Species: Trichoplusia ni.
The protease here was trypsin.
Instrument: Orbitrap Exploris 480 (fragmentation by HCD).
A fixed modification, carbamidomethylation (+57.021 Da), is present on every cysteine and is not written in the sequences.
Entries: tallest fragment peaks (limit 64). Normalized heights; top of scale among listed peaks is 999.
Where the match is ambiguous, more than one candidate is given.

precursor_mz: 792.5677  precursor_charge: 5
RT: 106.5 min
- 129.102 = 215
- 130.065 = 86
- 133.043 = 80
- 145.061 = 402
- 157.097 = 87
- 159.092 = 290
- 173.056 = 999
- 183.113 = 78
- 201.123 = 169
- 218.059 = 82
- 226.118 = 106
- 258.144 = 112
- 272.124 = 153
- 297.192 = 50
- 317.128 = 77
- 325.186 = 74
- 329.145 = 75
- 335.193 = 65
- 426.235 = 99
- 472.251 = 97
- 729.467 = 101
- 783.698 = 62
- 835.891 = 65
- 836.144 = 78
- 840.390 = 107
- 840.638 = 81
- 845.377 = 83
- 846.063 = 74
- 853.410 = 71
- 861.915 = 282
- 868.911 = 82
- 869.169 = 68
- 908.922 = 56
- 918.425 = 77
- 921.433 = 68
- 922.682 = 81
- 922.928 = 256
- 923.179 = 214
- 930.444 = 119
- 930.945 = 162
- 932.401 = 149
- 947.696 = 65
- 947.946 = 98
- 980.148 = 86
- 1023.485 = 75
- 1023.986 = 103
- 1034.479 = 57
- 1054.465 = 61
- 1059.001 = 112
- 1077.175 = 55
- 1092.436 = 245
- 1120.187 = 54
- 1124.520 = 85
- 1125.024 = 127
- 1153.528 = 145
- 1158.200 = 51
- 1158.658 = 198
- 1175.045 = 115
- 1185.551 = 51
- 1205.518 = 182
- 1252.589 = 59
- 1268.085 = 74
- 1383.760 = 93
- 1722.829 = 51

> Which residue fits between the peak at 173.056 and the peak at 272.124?
The two peaks differ by 99.068; this matches valine (V), residue mass 99.068.

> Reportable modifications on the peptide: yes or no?
Modified: yes (carbamylation on the N-terminus).

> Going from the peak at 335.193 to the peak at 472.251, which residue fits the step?
The gap comes to 137.058. The residue that fits is histidine (H), residue mass 137.059.

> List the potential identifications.
* [Carbamyl]-EVGCIEGAHESIVWTMAWHPLGHILCSGSNDHTSK, 0.90

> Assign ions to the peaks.
335.193 -> y(3); 472.251 -> y(4); 845.377 -> y(8); 932.401 -> y(9); 1092.436 -> y(10); 1205.518 -> y(11); 1722.829 -> y(16); 861.915 -> y(16)^2; 930.444 -> y(17)^2; 1023.485 -> y(18)^2; 1059.001 -> y(19)^2; 1124.520 -> y(20)^2; 1175.045 -> y(21)^2; 783.698 -> y(21)^3; 1268.085 -> y(22)^2; 173.056 -> b(1); 272.124 -> b(2); 329.145 -> b(3); 129.102 -> y(1)-18; 921.433 -> y(17)-18^2; 145.061 -> a(1); 157.097 -> int(VG); 183.113 -> int(SI-18); 201.123 -> int(SI); 218.059 -> int(GC); 317.128 -> int(VGC); 133.043 -> Imm-C(cam); 930.945 -> y(17)^2 iso1; 1023.986 -> y(18)^2 iso1; 1125.024 -> y(20)^2 iso1

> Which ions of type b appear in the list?
b1, b2 and b3.

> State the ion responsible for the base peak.
Peak at m/z 173.056, assigned b(1): the first residue (E), charge 1+.

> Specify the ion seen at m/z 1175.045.
The peak at m/z 1175.045 comes from y(21)^2, that is, the last 21 residues (TMAWHPLGHILCSGSNDHTSK), charge 2+.